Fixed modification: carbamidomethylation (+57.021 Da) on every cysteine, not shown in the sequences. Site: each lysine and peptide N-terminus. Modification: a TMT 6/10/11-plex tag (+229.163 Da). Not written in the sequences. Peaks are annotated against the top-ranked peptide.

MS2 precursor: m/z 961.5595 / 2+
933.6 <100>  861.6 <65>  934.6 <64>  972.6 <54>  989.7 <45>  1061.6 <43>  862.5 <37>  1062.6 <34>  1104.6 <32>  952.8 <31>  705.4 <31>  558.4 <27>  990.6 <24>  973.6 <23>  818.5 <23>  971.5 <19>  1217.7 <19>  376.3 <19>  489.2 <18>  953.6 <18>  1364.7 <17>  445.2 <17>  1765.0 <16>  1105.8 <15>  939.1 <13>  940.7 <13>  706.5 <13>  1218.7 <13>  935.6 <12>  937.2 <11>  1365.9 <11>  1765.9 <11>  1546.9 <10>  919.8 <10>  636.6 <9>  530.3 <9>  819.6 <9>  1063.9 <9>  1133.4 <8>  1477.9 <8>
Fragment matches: 376.3 is y1 +K; 489.2 is y2 +L; 636.6 is y3 +F; 861.6 is y5 +PQ; 989.7 is y6 +Q; 1104.6 is y7 +D; 1217.7 is y8 +I; 1364.7 is y9 +F; 1477.9 is y10 +L; 445.2 is b2 +SQ; 558.4 is b3 +L; 705.4 is b4 +F; 818.5 is b5 +I; 933.6 is b6 +D; 1061.6 is b7 +Q; 1546.9 is b11; 971.5 is y6-H2O; 530.3 is a3; 952.8 is parent-H2O++; 706.5 is b4 13C; 819.6 is b5 13C; 862.5 is y5 13C; 934.6 is b6 13C; 990.6 is y6 13C; 1062.6 is b7 13C; 1218.7 is y8 13C; 1365.9 is y9 13C
Proposed peptide: SQLFIDQPQFLK (0.99)
Modifications: only the fixed ones; Formula: C85[13C]8H146N18[15N]2O23; Mass error: -1.8 ppm; Explained intensity: 78%; Bonds covered: 9 of 11; Protein: Teneurin-3 (TENM3, Q9P273); Residues: 406-417; Taxon: Homo sapiens; Measured neutral mass: 1921.104 Da; Order not shown by the fragments: S1-Q2, P8-Q9

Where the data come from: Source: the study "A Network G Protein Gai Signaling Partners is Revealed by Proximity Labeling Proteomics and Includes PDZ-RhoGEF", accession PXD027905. Organism of origin: Homo sapiens. Protease for the digest: trypsin. Setup: Orbitrap Fusion, CID. The fragment scans are low resolution (about ±0.5 m/z).